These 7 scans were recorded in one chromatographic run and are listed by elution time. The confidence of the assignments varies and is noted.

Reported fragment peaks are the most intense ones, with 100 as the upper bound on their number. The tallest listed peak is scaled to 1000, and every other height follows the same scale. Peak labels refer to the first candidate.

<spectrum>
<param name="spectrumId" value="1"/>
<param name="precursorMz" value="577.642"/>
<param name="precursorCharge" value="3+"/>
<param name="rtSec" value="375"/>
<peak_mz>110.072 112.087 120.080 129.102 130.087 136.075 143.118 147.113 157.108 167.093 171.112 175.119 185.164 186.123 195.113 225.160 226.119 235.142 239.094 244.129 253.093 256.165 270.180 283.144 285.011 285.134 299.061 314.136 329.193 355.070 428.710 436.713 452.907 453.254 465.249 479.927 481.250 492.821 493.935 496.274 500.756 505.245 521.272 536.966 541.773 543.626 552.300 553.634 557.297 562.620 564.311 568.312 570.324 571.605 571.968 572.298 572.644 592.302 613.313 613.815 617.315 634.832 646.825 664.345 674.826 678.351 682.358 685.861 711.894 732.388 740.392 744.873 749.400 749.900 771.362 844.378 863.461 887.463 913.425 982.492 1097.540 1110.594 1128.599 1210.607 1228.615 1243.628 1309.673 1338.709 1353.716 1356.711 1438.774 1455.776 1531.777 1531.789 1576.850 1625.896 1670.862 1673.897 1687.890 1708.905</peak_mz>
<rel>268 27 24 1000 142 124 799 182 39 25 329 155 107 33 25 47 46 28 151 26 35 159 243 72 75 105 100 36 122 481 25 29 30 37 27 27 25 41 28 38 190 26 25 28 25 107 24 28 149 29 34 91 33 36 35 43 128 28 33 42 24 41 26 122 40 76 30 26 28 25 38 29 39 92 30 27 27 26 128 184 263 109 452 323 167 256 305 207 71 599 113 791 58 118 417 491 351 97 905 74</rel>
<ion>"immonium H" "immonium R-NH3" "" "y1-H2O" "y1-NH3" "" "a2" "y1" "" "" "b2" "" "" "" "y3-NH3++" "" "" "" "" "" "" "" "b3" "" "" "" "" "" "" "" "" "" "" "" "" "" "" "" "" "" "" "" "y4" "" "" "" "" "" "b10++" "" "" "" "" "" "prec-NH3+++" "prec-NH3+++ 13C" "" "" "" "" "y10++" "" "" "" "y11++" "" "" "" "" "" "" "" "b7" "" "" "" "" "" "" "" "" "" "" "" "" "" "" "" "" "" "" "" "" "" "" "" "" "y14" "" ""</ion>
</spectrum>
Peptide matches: {"GLVLDH[+57.0215]GARHPDMKK": 0.45, "GLVLDHGARH[+57.0215]PDMKK": 0.25, "something unlisted": 0.30}
Localization is not certain.
Measured neutral mass: 1729.904 Da

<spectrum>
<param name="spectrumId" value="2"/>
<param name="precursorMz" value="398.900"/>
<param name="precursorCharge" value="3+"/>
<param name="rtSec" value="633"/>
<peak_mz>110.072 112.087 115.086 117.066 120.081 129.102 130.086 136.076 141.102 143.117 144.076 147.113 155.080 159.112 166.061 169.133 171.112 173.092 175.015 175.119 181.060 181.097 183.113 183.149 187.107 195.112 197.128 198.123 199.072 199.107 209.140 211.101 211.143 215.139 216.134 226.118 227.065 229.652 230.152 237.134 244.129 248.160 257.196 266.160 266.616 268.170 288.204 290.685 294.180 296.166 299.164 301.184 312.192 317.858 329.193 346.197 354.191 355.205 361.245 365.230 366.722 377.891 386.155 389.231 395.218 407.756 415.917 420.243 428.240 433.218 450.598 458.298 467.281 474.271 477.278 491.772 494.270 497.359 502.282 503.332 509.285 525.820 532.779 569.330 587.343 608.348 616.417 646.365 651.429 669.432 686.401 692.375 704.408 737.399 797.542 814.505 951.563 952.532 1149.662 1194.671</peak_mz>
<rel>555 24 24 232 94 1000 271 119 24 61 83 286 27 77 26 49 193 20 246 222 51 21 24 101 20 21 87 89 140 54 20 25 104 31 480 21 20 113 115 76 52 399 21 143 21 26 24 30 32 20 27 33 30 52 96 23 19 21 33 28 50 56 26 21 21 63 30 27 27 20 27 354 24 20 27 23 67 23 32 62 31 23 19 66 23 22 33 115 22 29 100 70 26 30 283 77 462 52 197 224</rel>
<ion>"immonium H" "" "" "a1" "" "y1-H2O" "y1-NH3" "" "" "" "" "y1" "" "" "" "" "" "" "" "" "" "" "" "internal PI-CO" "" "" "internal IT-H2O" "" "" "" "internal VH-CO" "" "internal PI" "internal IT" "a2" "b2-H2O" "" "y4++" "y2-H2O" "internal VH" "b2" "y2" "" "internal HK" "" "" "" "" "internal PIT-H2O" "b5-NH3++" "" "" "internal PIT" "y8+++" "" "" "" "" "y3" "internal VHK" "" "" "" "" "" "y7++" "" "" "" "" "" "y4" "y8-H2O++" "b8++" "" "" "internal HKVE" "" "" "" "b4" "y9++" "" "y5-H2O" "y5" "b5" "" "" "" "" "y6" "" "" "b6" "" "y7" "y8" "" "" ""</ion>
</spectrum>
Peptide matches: {"[+57.0215]-SVHKVEPITK": 0.70, "SVH[+57.0215]KVEPITK": 0.05, "something unlisted": 0.25}
Localization is not certain.
Measured neutral mass: 1193.678 Da

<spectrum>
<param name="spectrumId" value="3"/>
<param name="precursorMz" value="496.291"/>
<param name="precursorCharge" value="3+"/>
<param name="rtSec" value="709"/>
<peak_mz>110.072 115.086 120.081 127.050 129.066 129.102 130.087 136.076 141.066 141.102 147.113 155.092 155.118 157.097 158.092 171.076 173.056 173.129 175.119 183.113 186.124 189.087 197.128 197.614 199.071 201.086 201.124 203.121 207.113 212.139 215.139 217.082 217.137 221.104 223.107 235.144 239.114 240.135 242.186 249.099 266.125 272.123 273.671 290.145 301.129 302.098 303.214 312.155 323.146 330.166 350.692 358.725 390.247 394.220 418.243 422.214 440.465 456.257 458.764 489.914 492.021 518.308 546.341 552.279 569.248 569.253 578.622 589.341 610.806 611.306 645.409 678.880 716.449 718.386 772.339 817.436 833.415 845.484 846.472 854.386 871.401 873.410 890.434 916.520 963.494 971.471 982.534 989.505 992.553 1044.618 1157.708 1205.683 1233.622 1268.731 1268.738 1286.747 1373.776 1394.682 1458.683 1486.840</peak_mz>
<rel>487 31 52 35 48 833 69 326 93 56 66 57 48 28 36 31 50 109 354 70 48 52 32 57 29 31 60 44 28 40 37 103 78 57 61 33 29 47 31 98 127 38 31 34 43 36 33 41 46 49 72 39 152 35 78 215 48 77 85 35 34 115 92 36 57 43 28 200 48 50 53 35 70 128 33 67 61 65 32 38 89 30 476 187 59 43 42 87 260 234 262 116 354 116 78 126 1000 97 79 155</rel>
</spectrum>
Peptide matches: no reliable match
Measured neutral mass: 1485.851 Da

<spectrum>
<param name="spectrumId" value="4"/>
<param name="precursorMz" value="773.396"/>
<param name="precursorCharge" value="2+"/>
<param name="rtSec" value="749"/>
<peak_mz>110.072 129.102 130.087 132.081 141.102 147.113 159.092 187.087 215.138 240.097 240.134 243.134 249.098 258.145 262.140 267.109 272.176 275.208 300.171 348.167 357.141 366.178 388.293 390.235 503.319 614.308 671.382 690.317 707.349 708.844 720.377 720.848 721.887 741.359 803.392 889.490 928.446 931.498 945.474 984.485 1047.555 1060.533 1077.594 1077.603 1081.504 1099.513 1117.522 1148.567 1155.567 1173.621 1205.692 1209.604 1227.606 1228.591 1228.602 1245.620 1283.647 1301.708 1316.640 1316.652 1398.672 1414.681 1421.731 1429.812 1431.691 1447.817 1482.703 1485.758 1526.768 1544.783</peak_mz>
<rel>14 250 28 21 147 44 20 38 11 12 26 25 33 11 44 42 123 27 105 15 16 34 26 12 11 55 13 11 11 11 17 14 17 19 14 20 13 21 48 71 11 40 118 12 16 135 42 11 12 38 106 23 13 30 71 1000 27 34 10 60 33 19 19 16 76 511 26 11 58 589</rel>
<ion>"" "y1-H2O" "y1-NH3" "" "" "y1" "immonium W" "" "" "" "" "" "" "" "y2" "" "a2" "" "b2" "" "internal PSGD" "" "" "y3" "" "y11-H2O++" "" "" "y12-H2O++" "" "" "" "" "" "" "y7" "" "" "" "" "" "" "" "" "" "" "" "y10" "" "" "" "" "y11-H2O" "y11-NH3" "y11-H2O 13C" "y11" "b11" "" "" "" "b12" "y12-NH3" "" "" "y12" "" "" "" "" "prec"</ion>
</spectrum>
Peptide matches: {"LWPSGDRSQQKDK isolated at M+1": 0.99}
PTMs: none
Taxon: Homo sapiens
Measured neutral mass: 1544.777 Da (M+1 peak)

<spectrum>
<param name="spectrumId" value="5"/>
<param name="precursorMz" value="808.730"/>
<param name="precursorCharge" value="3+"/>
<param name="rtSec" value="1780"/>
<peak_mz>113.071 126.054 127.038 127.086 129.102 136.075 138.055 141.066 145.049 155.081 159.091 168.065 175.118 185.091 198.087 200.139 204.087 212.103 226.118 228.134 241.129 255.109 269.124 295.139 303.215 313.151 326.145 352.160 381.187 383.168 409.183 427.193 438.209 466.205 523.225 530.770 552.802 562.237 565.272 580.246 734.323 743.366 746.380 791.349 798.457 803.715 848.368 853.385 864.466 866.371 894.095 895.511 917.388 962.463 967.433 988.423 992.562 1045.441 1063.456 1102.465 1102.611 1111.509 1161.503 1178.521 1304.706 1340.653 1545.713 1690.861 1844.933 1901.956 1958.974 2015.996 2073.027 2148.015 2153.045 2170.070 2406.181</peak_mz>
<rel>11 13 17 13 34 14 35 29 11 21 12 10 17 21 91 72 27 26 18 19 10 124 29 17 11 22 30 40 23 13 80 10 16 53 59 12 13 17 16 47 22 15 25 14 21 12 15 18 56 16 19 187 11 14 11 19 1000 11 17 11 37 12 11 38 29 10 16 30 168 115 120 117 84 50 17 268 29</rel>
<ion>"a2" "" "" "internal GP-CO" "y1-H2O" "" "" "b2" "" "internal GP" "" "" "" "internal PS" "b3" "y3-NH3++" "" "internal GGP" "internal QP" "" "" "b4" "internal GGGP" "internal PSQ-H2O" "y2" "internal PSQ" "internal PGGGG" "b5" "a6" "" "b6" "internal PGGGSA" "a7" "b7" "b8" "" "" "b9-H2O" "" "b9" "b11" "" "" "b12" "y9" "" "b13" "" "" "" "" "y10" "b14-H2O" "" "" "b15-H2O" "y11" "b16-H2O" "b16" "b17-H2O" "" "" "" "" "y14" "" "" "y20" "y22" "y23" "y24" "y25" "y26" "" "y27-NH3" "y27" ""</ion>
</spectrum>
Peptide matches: {"[+26.0157]-GGGGPGGGGPGGGSAGGPSQPPGGGGPGIRK": 0.90}
PTMs: an acetaldehyde adduct on the N-terminus
Taxon: Homo sapiens
Measured neutral mass: 2423.168 Da

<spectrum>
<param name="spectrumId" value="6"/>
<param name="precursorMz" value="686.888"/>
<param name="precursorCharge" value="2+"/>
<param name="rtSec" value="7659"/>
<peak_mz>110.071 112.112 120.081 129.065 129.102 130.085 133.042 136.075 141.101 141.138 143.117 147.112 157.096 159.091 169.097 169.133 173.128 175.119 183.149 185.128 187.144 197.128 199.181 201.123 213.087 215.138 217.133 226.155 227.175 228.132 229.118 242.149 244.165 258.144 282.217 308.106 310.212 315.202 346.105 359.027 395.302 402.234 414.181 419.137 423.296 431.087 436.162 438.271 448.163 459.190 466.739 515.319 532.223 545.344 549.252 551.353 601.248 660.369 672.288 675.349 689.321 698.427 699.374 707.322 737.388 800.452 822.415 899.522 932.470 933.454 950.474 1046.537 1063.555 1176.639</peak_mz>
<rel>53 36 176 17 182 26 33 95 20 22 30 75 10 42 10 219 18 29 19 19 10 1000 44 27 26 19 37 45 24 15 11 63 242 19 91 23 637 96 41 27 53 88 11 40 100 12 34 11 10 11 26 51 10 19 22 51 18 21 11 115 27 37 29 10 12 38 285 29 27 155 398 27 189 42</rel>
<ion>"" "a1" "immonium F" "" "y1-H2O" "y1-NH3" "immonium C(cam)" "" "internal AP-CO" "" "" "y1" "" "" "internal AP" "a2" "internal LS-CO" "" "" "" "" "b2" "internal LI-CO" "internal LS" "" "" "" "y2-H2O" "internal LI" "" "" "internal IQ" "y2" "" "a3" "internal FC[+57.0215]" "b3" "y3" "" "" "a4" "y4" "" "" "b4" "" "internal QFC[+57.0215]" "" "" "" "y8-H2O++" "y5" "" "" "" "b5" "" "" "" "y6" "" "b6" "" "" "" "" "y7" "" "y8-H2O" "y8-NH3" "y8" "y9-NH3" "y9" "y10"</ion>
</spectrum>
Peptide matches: {"[+26.0157]-IGLIQFC[+57.0215]LSAPK": 0.90}
PTMs: an acetaldehyde adduct on the N-terminus and carbamidomethylation on C7
Taxon: Homo sapiens
Measured neutral mass: 1371.761 Da

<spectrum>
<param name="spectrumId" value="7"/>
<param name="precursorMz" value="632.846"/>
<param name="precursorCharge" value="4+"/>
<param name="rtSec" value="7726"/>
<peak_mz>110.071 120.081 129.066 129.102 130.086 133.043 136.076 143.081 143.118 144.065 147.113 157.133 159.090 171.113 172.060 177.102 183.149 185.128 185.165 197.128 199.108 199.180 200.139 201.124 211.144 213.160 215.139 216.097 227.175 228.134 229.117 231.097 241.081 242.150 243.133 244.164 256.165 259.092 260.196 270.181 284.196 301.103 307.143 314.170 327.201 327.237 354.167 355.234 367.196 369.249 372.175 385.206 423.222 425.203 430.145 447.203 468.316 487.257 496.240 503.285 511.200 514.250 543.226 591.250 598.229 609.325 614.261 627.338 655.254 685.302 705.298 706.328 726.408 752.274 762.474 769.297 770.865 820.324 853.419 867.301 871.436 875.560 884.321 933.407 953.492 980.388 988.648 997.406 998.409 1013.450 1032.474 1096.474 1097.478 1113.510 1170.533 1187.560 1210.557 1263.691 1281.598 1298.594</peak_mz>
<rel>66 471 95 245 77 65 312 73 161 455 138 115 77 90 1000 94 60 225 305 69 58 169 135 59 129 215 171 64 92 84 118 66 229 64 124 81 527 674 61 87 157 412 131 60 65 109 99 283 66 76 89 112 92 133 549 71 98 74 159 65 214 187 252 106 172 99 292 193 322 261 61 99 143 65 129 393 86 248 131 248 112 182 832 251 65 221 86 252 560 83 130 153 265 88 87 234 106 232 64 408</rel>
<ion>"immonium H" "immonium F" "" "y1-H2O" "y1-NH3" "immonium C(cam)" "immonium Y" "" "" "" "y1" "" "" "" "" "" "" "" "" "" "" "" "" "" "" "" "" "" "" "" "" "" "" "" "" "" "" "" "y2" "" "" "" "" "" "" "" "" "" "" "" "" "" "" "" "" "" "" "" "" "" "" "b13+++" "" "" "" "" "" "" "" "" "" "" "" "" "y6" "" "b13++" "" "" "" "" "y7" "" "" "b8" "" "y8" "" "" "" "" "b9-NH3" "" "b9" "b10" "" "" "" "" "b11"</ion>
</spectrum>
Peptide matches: {"KPLH[+57.0215]YAADC[+57.0215]GQLEILEFLLLK": 0.20, "[+57.0215]-KPLHYAADC[+57.0215]GQLEILEFLLLK": 0.10, "something unlisted": 0.70}
Localization is not certain.
Measured neutral mass: 2527.355 Da

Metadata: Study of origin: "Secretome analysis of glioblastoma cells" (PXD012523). Organism(s): Homo sapiens. Proteolysis: trypsin. Acquired on Q Exactive.